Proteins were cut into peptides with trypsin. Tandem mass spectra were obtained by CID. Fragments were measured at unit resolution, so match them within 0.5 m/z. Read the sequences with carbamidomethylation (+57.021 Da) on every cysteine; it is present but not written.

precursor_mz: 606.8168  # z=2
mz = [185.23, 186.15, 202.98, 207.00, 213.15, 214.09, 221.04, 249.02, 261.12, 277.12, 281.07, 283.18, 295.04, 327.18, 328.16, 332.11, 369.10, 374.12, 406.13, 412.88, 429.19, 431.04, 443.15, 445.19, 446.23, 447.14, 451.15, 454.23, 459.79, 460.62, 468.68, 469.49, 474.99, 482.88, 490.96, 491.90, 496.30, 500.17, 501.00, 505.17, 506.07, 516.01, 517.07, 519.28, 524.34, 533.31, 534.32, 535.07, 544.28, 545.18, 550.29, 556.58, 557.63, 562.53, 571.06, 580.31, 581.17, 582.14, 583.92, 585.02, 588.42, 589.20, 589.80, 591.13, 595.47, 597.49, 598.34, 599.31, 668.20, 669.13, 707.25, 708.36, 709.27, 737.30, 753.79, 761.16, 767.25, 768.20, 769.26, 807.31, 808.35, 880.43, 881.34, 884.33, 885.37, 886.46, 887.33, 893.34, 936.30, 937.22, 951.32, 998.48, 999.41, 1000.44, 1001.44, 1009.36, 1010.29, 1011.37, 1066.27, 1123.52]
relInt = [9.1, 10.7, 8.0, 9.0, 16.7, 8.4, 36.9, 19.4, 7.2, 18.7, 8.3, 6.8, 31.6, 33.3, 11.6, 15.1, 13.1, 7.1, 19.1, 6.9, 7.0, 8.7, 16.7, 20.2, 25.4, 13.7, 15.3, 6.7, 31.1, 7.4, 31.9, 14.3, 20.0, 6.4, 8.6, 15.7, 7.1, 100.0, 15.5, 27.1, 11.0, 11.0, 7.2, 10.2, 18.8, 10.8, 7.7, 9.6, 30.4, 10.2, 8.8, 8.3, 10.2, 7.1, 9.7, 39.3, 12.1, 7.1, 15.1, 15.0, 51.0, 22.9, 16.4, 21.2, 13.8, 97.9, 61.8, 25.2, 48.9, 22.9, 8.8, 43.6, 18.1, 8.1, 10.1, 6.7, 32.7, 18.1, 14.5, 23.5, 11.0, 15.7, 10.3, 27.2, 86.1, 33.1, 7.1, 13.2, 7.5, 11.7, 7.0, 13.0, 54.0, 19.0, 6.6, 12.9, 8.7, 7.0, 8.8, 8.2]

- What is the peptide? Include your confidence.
  FEEVKEYIR
ID confidence: 99%
Runners-up: none close

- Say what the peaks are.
  249.02: a2
277.12: b2
406.13: b3
451.15: y3
468.68: y7++
505.17: b4
506.07: b4 iso1
533.31: y8++
580.31: y4
581.17: y4 iso1
597.49: prec-H2O++
708.36: y5
709.27: y5 iso1
807.31: y6
808.35: y6 iso1
936.30: y7

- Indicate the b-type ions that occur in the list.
  b2, b3 and b4.

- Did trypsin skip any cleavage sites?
  Yes, 1: after K5.

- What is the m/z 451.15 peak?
  The peak at m/z 451.15 comes from y3, that is, the last 3 residues (YIR), charge 1+.

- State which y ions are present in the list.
  y3, y4, y5, y6, y7 and y8.